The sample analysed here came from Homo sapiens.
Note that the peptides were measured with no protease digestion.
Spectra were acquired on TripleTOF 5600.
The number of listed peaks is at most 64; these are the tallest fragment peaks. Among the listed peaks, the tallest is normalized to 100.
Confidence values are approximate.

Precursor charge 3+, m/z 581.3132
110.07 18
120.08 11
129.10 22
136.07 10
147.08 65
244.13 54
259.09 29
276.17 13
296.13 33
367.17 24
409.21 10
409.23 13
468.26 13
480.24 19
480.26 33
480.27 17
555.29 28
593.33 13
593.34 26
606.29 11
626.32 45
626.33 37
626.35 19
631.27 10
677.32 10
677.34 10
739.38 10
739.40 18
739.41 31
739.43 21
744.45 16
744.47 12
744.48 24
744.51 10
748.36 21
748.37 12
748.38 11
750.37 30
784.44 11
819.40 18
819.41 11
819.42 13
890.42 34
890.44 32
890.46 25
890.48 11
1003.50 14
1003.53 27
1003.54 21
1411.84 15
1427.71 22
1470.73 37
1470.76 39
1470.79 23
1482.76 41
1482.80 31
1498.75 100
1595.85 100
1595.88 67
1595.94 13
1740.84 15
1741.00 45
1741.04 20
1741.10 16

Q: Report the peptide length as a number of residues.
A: 17 residues.

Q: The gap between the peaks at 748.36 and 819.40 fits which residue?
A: The observed gap, 71.04, agrees with the residue mass of alanine (A), 71.04.

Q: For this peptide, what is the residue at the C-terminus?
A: Q = glutamine.

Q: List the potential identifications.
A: FKNTDAAAALLASHAIQ
How sure: 99%
Next best: nothing close

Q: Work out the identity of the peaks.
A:
147.08	y(1)
468.26	y(4)
555.29	y(5)
626.33	y(6)
739.41	y(7)
626.35	y(13)^2+
276.17	b(2)
606.29	b(5)
677.32	b(6)
748.36	b(7)
819.40	b(8)
890.44	b(9)
1003.53	b(10)
1482.76	b(15)
1595.85	b(16)
296.13	int ASH
367.17	int ASHA
110.07	imm(H)
120.08	imm(F)